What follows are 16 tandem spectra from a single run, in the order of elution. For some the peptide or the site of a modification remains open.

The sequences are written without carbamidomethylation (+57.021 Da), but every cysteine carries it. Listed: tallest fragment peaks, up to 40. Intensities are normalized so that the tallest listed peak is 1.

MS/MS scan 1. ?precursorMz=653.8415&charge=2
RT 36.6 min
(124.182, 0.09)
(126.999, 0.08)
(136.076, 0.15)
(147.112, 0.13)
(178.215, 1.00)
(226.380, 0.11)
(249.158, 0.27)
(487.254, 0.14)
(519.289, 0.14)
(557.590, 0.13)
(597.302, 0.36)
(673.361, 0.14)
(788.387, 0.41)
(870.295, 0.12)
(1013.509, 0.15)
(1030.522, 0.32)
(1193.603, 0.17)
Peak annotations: y1 +K 147.11, y6 673.36, y7 +D 788.39, y8 +K[GG] 1030.52, y9 +Y 1193.60, y9^2 597.30, b3 +LYK[GG] 519.29, y8-NH3 1013.51, a2 249.16, imm. Y 136.08
Call: LYK[GG]DNQGNLK
Probability: 99%
Not ruled out: nothing close
Mods: a diglycine remnant of ubiquitin on K3
Mass error: +0.6 ppm
Source protein: 17S U2 SnRNP complex component HTATSF1 (HTATSF1, O43719)
Organism: Homo sapiens

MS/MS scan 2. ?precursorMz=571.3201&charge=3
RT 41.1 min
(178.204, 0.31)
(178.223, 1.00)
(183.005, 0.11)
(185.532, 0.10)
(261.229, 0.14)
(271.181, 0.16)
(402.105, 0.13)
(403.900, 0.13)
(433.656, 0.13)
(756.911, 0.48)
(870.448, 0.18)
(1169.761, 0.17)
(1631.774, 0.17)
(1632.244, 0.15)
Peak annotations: y12^2 756.91, b3 +AKA 271.18
Call: AKAELAK[GG]ETDPLRR
Probability: 55%
Not ruled out: another sequence or form - 45%

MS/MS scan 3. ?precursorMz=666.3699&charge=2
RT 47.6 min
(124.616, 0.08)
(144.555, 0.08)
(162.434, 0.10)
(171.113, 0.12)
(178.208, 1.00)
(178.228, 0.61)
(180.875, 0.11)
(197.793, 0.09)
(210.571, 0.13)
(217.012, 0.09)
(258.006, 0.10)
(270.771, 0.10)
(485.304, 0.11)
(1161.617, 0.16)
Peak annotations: y4 485.30, y9 1161.62, b2 +AV 171.11
Call: AVDGYVK[GG]PQIK
Probability: 60%
Not ruled out: another sequence or form - 40%

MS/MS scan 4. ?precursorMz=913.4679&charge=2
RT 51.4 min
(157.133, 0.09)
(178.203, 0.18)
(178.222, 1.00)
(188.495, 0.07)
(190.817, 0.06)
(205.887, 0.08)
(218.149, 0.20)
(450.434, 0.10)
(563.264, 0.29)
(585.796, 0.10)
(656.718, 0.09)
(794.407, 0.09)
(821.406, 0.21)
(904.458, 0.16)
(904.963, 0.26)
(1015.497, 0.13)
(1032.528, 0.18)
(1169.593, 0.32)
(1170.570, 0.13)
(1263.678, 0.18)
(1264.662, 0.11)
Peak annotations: y2 +AK 218.15, y5 +SEE 563.26, y7 +K[GG]V 904.46, y8 +Q 1032.53, y9 +H 1169.59, y13^2 821.41, b7 794.41, b10 +QK[GG]V 1263.68, y8-NH3 1015.50, y10-H2O 1264.66, a2 157.13, prec-NH3^2 904.96
Call: ALTEELHQK[GG]VSEEAK
Probability: 90%
Not ruled out: nothing close
Mods: a diglycine remnant of ubiquitin on K9
Mass error: -0.3 ppm
Source protein: E3 ubiquitin-protein ligase RNF213 (RNF213, Q63HN8)
Organism: Homo sapiens

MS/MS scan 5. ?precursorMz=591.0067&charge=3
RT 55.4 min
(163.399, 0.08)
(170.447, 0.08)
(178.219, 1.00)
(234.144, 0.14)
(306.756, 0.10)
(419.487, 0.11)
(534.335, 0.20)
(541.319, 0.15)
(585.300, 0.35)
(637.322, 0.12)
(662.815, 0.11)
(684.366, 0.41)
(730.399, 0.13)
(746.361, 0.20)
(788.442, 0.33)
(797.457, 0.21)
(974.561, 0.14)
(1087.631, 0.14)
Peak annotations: y2 +SK 234.14, y8 974.56, y9 +L 1087.63, b5 585.30, b6 +V 684.37, b7 +L 797.46
Call: REDALVLTK[GG]QGLVSK
Probability: 90%
Not ruled out: nothing close
Mods: a diglycine remnant of ubiquitin on K9
Mass error: -0.9 ppm
Source protein: Carboxy-terminal domain RNA polymerase II polypeptide A small phosphatase 2 (CTDSP2, O14595)
Organism: Homo sapiens

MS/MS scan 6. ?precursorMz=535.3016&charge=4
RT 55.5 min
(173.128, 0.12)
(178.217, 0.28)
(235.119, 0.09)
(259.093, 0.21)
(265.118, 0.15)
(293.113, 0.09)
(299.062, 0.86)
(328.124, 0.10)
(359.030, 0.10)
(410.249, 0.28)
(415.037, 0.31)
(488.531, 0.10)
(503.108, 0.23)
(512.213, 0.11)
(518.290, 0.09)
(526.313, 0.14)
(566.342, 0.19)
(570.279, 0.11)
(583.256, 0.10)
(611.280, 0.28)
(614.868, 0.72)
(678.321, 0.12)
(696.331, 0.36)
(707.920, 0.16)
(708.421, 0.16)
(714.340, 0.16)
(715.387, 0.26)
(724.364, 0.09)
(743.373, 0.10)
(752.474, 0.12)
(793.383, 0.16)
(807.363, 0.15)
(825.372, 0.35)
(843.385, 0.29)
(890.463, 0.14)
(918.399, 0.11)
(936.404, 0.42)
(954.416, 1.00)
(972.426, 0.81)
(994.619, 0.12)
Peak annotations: y4 526.31, y6 +II 752.47, y7 +K[GG] 994.62, y8^2 +H 566.34, y9^2 +P 614.87, y9^3 410.25, y11^2 +SV 707.92, b5 512.21, b6 +V 611.28, b7 +I 724.36, b8-H2O 793.38, y11^2+i 708.42
Call: TSHGEVISVPHK[GG]IITHLR
Probability: 90%
Not ruled out: nothing close
Mods: a diglycine remnant of ubiquitin on K12
Mass error: +0.8 ppm
Source protein: Metaxin-1 (MTX1, Q13505)
Organism: Homo sapiens

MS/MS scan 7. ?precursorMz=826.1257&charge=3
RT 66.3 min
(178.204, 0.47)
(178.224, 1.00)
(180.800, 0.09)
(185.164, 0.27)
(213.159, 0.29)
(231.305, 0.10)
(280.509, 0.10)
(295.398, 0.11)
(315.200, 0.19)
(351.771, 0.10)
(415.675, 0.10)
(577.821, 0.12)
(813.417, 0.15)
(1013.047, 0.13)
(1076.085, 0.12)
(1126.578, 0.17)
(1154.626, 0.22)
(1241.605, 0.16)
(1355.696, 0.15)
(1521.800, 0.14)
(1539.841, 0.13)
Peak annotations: y3 +PAK 315.20, y8 813.42, y10 +AK[GG] 1126.58, y12 +TQ 1355.70, b2 +IV 213.16, y14-H2O 1521.80, a2 185.16
Call: IVLQGNQLAALTQAK[GG]NAQGQPAK
Probability: 90%
Not ruled out: nothing close
Mods: a diglycine remnant of ubiquitin on K15
Mass error: -0.2 ppm
Source protein: Chromodomain-helicase-DNA-binding protein 8 (CHD8, Q9HCK8)
Organism: Homo sapiens

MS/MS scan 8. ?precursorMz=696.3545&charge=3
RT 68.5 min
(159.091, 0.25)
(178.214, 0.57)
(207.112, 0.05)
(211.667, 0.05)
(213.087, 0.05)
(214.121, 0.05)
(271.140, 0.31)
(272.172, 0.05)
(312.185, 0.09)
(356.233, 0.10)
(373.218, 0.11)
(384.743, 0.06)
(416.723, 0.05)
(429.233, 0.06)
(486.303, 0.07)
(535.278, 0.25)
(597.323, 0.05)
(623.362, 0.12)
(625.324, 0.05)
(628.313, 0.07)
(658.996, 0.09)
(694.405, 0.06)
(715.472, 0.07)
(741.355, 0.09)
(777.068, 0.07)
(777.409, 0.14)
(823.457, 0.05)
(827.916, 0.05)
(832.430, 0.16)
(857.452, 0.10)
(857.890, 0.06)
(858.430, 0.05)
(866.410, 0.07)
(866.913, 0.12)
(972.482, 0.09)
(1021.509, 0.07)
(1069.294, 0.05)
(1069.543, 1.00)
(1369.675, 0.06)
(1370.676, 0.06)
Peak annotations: y2 +PR 272.17, y3 +T 373.22, y4 +L 486.30, y5 +H 623.36, y5^2 312.19, y6 +A 694.41, y7 +Y 857.45, y7^2 429.23, y8 +D 972.48, y9 +P 1069.54, y9^2 535.28, y10^2 +W 628.31, y11 +N 1369.68, y14^2 +SFQ 866.41, b2 +LK[GG] 356.23, b6 832.43, b6^2 416.72, y14-NH3^2 857.89, internal PD 213.09, imm. W 159.09, y14^2+i 866.91, y11+i 1370.68
Call: LK[GG]SFQNWPDYAHLTPR
Probability: 99%
Not ruled out: nothing close
Mods: a diglycine remnant of ubiquitin on K2
Mass error: +1.5 ppm
Source protein: E3 ubiquitin-protein ligase XIAP (XIAP, P98170)
Organism: Homo sapiens

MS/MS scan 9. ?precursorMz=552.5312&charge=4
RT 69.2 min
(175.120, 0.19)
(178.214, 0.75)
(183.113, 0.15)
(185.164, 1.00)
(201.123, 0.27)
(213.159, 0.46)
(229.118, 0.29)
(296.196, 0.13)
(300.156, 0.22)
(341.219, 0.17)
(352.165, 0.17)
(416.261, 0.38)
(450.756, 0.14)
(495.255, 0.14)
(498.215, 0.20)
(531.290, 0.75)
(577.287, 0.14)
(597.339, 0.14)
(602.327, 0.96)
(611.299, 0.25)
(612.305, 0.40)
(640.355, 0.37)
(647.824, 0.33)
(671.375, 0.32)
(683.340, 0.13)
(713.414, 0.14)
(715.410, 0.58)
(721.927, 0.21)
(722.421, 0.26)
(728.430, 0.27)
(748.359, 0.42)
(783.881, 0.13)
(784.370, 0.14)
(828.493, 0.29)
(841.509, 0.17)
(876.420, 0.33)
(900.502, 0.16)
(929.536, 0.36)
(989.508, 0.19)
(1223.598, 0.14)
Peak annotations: y1 +R 175.12, y3 +CY 498.22, y4 +L 611.30, y5 +H 748.36, y6 +Q 876.42, y7 +L 989.51, y7^2 495.26, y9 +AY 1223.60, y9^2 612.31, y10^2 +A 647.82, y11^2 +A 683.34, y13^2 +SN 783.88, b2 +LD 229.12, b3 +A 300.16, a2 201.12
Call: LDAVK[GG]SNAAAYLQHLCYR
Probability: 99%
Not ruled out: nothing close
Mods: a diglycine remnant of ubiquitin on K5
Mass error: +0.2 ppm
Source protein: Catenin delta-1 (CTNND1, O60716)
Organism: Homo sapiens

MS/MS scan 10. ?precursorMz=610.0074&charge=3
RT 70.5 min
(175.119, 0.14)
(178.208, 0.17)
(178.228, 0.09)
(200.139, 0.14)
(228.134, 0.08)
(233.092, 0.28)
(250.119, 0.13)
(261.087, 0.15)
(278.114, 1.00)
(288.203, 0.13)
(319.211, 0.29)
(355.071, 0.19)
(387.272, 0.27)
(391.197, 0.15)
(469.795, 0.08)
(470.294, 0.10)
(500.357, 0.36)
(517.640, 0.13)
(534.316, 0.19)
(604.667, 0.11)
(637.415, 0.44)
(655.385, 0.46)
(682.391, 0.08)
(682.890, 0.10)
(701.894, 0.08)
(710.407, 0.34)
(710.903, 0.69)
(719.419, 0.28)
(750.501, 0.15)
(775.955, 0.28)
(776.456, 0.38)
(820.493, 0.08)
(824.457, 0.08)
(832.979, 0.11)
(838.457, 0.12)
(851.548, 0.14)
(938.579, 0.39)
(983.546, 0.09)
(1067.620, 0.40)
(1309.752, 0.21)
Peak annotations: y1 +R 175.12, y2 +L 288.20, y3 +V 387.27, y4 +L 500.36, y5 +H 637.42, y5^2 319.21
Call: IADLQGK[GG]TSYHLVLR
Probability: 90%
Not ruled out: nothing close
Mods: a diglycine remnant of ubiquitin on K7
Mass error: +0.0 ppm
Source protein: Leukemia inhibitory factor receptor (LIFR, P42702)
Organism: Homo sapiens

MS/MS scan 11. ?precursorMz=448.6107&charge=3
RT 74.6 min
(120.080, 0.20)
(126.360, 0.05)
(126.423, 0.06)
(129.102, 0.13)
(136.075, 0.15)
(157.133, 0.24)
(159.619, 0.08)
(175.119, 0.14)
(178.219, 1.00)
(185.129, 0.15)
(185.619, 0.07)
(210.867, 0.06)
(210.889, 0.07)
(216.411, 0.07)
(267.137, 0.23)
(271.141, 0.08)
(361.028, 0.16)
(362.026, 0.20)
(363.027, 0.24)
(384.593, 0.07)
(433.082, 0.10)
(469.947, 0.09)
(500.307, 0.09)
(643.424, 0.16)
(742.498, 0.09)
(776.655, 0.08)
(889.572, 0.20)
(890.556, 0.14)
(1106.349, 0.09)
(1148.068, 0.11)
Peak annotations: y1 +R 175.12, y4 +K[GG]LL 643.42, y5 +V 742.50, y6 +F 889.57, b2 +AL 185.13, a2 157.13, internal AAQ 271.14, imm. F 120.08
Call: ALAAQFVK[GG]LLR
Probability: 99%
Not ruled out: nothing close
Mods: a diglycine remnant of ubiquitin on K8
Mass error: +1.3 ppm
Source protein: Meiosis regulator and mRNA stability factor 1 (MARF1, Q9Y4F3)
Organism: Homo sapiens

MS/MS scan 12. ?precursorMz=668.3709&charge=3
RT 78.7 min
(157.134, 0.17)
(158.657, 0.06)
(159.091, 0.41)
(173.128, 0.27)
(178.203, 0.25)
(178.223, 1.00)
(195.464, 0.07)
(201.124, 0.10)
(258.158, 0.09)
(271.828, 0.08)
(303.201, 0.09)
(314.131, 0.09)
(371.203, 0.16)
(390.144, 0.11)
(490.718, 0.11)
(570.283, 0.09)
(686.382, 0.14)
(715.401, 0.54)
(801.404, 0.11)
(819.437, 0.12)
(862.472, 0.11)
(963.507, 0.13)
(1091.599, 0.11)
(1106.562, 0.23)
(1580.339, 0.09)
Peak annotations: y3 +VGK 303.20, y7 715.40, y8 +F 862.47, y9 +T 963.51, b3 +ALW 371.20, b13^2 801.40, a2 157.13, internal PSE 314.13, imm. W 159.09
Call: ALWVISK[GG]QTFPSEVVGK
Probability: 90%
Not ruled out: nothing close
Mods: a diglycine remnant of ubiquitin on K7
Mass error: +1.1 ppm
Source protein: Telomere-associated protein RIF1 (RIF1, Q5UIP0)
Organism: Homo sapiens

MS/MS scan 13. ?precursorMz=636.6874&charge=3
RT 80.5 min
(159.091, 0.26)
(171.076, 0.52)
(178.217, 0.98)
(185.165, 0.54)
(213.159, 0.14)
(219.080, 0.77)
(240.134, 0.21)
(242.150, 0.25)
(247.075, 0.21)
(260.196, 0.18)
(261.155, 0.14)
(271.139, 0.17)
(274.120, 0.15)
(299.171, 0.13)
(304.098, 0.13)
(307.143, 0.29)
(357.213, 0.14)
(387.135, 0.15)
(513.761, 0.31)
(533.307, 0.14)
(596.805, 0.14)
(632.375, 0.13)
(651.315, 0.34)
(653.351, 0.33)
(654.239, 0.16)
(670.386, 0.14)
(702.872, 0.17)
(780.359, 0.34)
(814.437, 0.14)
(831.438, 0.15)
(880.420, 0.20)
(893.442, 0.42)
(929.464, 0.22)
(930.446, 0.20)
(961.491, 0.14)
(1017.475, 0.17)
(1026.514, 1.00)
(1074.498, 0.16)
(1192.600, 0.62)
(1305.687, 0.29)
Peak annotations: y2 +IK 260.20, y6 814.44, y7 +D 929.46, y8 +P 1026.51, y8^2 513.76, b2 +LV 213.16, a2 185.17, internal PDYYD 654.24
Call: LVSK[GG]IQVPDYYDIIK
Probability: 90%
Not ruled out: nothing close
Mods: a diglycine remnant of ubiquitin on K4
Mass error: -0.0 ppm
Source protein: Bromodomain adjacent to zinc finger domain protein 1A (BAZ1A, Q9NRL2)
Organism: Homo sapiens

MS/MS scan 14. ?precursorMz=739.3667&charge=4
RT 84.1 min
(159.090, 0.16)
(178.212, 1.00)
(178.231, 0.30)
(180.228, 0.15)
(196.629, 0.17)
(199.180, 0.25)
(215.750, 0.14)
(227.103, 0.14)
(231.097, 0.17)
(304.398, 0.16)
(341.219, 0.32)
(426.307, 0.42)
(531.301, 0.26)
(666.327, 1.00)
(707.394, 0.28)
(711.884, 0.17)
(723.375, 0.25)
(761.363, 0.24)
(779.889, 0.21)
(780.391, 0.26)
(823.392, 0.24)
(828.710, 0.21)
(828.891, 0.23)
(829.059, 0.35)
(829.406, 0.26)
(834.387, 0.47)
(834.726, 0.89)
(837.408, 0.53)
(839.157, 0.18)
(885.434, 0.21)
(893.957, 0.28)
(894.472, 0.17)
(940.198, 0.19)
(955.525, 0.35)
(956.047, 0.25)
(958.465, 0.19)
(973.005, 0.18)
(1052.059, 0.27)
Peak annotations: y3 +NK[GG]R 531.30, y10^2 666.33, y12^2 +NL 779.89, y13^2 +D 837.41, y14^2 +L 893.96, y15^2 +E 958.47, y20^3 834.39, b4 341.22, y13-NH3^2 828.89, y14-NH3^2 885.43, y12^2+i 780.39, y20^3+i 834.73
Call: GLLGLPEEETELDNLTEFNTAHNK[GG]R
Probability: 90%
Not ruled out: nothing close
Mods: a diglycine remnant of ubiquitin on K24
Mass error: -1.4 ppm
Source protein: Nuclear inhibitor of protein phosphatase 1 (PPP1R8, Q12972)
Organism: Homo sapiens

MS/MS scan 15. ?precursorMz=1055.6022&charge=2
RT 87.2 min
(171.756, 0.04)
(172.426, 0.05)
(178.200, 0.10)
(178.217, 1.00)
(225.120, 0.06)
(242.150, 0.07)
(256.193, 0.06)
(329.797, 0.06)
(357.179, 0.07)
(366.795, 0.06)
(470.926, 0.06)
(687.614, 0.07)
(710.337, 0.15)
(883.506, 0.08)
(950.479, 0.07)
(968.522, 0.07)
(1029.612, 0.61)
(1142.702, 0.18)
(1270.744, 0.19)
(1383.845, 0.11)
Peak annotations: y8 1029.61, y9 +I 1142.70, y10 +Q 1270.74, y11 +L 1383.85, b2 +QI 242.15, b8 968.52, b2-NH3 225.12, b6-NH3 710.34, b8-H2O 950.48, internal LEN 357.18
Call: QILENELQIPVSK[GG]MLLK
Probability: 85%
Not ruled out: another sequence or form - 15%
Mods: a diglycine remnant of ubiquitin on K13
Mass error: +1.5 ppm
Source protein: FAS-associated factor 1 (FAF1, Q9UNN5)
Organism: Homo sapiens

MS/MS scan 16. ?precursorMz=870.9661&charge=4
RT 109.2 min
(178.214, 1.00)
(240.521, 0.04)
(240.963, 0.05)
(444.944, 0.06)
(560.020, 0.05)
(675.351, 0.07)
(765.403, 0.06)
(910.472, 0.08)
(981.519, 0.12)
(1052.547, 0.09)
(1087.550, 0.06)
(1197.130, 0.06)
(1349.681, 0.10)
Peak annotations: y8 910.47, y9 +A 981.52, y10 +A 1052.55, y13 +PEA 1349.68
Call: GPTPAILESLISINNK[GG]LQQPEAAAGVLEYAMK
Probability: 60%
Not ruled out: another sequence or form - 40%

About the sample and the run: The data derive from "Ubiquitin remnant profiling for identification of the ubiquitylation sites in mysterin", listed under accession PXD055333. Taxon: Homo sapiens. Experimental condition: strain: HEK293T; material: cells; genotype: mysterin RING finger mutant (H4014N) overexpression; extract: K-ε-GG ubiquitin remnant peptide enrichment. Digestion of the proteins employed trypsin. Spectra were acquired by HCD fragmentation; the instrument was Orbitrap Fusion Lumos.